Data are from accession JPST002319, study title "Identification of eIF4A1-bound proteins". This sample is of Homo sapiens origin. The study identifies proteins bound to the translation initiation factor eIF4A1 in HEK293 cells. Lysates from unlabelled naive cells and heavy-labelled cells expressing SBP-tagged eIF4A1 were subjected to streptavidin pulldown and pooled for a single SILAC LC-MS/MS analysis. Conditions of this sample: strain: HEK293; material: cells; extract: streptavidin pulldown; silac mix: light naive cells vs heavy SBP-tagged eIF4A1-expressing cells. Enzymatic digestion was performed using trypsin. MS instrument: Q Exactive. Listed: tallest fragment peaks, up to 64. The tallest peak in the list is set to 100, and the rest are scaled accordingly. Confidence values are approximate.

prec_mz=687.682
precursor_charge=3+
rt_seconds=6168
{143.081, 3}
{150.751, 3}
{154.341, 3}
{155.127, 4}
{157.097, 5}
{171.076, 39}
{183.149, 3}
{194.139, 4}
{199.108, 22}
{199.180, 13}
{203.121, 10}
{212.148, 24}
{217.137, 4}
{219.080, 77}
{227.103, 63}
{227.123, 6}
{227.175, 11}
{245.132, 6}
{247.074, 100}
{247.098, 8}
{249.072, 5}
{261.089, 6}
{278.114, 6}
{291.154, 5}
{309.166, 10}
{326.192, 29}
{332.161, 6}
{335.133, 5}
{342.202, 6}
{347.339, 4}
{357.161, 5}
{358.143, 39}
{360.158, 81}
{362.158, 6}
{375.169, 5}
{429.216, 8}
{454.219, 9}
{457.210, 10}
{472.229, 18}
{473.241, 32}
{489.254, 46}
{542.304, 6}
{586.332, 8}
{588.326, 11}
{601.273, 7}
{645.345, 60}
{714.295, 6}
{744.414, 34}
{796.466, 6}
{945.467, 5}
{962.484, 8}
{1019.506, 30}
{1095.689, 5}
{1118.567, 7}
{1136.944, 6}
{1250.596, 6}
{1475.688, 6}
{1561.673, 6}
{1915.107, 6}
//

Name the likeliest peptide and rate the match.
DMIILPEMVGSMVGVYNGK[Label:13C(6)15N(2)] (confidence 99%)

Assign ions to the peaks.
{"155.127": "y1", "212.148": "y2", "326.192": "y3", "489.254": "y4", "245.132": "y4^2", "588.326": "y5", "645.345": "y6", "744.414": "y7", "962.484": "y9", "1019.506": "y10", "1118.567": "y11", "247.074": "b2", "360.158": "b3", "473.241": "b4", "586.332": "b5", "194.139": "y2-H2O", "309.166": "y3-NH3", "472.229": "y4-NH3", "945.467": "y9-NH3", "219.080": "a2", "332.161": "a3", "157.097": "internal VG", "199.108": "internal PE-CO", "199.180": "internal II-CO", "227.103": "internal PE", "227.175": "internal II", "261.089": "internal EM", "278.114": "internal YN", "335.133": "internal YNG", "358.143": "internal PEM", "375.169": "internal MVGS", "457.210": "internal PEMV"}

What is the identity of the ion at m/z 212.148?
The peak at m/z 212.148 is the ion y2, which here means the last 2 residues (GK), charge 1+.

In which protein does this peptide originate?
Small ribosomal subunit protein uS19 (RPS15, P62841), residues 82 to 100.

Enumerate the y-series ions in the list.
y1, y2, y3, y4, y5, y6, y7, y9, y10 and y11.

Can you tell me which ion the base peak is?
The ion b2 gives the peak at m/z 247.074; it corresponds to the first 2 residues (DM), charge 1+.